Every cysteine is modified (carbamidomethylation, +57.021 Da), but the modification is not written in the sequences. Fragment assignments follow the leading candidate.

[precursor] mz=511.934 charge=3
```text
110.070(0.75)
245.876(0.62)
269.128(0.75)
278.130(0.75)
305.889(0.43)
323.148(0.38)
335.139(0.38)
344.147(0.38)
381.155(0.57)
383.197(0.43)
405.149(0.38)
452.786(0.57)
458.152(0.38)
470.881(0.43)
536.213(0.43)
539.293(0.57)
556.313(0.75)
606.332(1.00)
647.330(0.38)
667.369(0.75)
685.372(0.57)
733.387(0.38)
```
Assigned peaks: 556.313 (y5) | 685.372 (y6) | 606.332 (y11++) | 323.148 (b3) | 539.293 (y5-NH3) | 381.155 (internal-NHE) | 110.070 (immonium H)
Assignment: ANHEGALREPGNLR
Reliability: 60%
Neutral mass: 1532.780 Da

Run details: The sample derives from Klebsiella pneumoniae. Digestion: trypsin. Mass spectrometer used: TripleTOF 5600.